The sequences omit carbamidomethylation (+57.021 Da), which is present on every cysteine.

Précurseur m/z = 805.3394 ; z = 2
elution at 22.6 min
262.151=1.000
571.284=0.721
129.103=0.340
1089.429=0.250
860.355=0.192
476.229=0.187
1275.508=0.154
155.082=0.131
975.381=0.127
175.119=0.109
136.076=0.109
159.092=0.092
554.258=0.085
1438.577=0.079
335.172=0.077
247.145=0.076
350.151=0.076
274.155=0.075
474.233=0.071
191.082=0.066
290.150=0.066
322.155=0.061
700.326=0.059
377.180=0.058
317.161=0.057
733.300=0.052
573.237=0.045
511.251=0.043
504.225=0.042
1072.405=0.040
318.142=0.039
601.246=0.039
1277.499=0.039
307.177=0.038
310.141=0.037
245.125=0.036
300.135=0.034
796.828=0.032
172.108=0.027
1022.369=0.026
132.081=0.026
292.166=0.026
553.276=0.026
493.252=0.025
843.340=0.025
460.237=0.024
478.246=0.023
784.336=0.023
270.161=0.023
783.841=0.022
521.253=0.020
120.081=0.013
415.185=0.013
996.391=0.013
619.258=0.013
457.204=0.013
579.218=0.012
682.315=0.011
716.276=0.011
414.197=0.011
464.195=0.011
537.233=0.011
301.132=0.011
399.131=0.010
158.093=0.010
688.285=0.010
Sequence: (carb)-KYWNDCEPPDSR
Assignment confidence: confident
Mass error: +1.0 ppm
From protein: Histidine-rich glycoprotein (HRG, P04196)
Order not fixed by the main ion series: none
Peak annotations: immonium Y = 136.08; y1-NH3 = 158.09; immonium W = 159.09; b1 = 172.11; y1 = 175.12; y2-NH3 = 245.13; y2 = 262.15; int WN = 301.13; a2 = 307.18; int PPD = 310.14; b2-H2O = 317.16; b2-NH3 = 318.14; int YW-CO = 322.16; b2 = 335.17; int YW = 350.15; y3 = 377.18; y4-NH3 = 457.20; int YWN = 464.20; y4 = 474.23; a3 = 493.25; b3-NH3 = 504.23; b3 = 521.25; y5-H2O = 553.28; y5-NH3 = 554.26; y5 = 571.28; int YWND = 579.22; y6-H2O = 682.32; y6 = 700.33; b5-NH3 = 733.30; precursor-NH3²⁺ = 796.83; y7-NH3 = 843.34; y7 = 860.36; y8 = 975.38; b7-NH3 = 1022.37; y9-NH3 = 1072.41; y9 = 1089.43; y10 = 1275.51; y11 = 1438.58

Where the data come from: Sample species: Homo sapiens. Conditions of this sample: material: lung tissue; clinical group: lung squamous cell carcinoma tumor; method: label-free LC-MS/MS, Q Exactive, basic reversed-phase fractionation; fraction: bRPLC fraction 01. Digest: trypsin. MS2 fragmentation method: HCD.